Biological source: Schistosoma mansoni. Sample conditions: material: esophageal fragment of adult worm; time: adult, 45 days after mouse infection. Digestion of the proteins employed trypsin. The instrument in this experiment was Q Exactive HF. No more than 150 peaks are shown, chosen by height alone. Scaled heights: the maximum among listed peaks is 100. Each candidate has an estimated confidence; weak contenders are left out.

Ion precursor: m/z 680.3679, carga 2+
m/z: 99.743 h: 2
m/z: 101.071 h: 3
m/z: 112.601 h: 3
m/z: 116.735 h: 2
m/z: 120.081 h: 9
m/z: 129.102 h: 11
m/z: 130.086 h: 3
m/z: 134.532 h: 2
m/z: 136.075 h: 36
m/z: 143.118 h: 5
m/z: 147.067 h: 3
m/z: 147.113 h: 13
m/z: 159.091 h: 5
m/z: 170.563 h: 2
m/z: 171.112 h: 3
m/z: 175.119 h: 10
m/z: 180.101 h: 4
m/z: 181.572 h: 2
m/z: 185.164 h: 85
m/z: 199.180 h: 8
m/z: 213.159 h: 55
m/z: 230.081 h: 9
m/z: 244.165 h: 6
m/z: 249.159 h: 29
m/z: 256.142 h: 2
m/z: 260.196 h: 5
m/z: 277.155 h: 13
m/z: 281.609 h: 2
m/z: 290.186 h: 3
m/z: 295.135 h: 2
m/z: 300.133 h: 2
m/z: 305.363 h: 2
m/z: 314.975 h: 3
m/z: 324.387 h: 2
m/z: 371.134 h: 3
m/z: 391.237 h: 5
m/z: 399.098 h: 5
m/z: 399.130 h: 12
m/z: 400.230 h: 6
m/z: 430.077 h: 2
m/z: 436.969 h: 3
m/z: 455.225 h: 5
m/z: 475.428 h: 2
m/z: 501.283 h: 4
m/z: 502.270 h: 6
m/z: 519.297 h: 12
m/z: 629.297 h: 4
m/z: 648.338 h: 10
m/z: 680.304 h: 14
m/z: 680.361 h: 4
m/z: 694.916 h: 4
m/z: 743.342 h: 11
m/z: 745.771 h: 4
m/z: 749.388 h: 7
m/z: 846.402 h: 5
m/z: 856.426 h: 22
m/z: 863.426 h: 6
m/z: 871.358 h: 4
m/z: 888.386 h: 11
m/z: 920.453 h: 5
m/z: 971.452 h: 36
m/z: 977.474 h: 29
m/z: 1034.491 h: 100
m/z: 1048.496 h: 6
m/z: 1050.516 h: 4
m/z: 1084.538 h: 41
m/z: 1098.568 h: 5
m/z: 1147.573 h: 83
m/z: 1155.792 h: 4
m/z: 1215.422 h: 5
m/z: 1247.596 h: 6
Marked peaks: 147.11 [y1 +K] | 260.20 [y2 +L] | 391.24 [y3 +M] | 519.30 [y4 +Q] | 648.34 [y5 +E] | 749.39 [y6 +T] | 863.43 [y7 +N] | 920.45 [y8 +G] | 977.47 [y9 +G] | 1034.49 [y10 +G] | 1147.57 [y11 +L] | 213.16 [b2 +IV] | 129.10 [y1-H2O] | 130.09 [y1-NH3] | 501.28 [y4-H2O] | 502.27 [y4-NH3] | 846.40 [y7-NH3] | 185.16 [a2] | 143.12 [int. LG-CO] | 171.11 [int. LG] | 101.07 [immonium Q]
Sequences that fit:
1) IVLGGGNTEQMLK (secure, 99%)
PTMs: none | Elemental formula: C58H102N16O19S | Error: -1.1 ppm | Protein match: Putative p30 dbc protein (G4VSY1)
Likely co-fragmented peptide: IYIDLNNNPER/2 at m/z 680.85, with 175.12 [y1] | 277.16 [b2] | 629.30 [y5] | 743.34 [y6] | 856.43 [y7] | 971.45 [y8] | 1084.54 [y9] | 1247.60 [y10]